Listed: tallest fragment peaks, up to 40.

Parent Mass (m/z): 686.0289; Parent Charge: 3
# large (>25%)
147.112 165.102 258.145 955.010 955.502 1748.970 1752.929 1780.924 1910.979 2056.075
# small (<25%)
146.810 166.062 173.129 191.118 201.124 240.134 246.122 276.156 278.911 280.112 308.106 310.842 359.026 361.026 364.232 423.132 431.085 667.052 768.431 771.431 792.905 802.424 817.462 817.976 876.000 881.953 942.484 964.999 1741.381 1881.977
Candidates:
* FC[Carbamidomethyl]DVTLRPLRYYPVEK (prob. 90%)
Molecular formula: C95H146N24O25S
Calculated mass: 2055.0612 Da
Explained intensity: 66%
Organism: Nitrososphaera viennensis
Precursor neutral mass: 2055.065 Da
Peaks accounted for: y14 at 1748.970; p at 2056.075; b14 at 1780.924; y1 at 147.112; b15++ at 955.502; a14 at 1752.929; y15++ at 955.010; y2-H2O at 258.145; b2 at 308.106; y13++ at 817.462; y2 at 276.156; a2 at 280.112; b3 at 423.132; int(VT-CO) at 173.129; b14-H2O++ at 881.953; int(VT) at 201.124; b12++ at 792.905

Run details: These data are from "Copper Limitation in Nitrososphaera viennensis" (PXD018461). Origin (species): Nitrososphaera viennensis EN76. Experimental condition: strain: EN76; material: cells; treatment: copper limitation (TETA chelator); time: 13 days; extract: TRIzol protein extract. Digestion: trypsin. For these measurements the instrument was Q Exactive Plus. Fragment peaks have been charge-reduced to 1+ wherever their charge could be determined.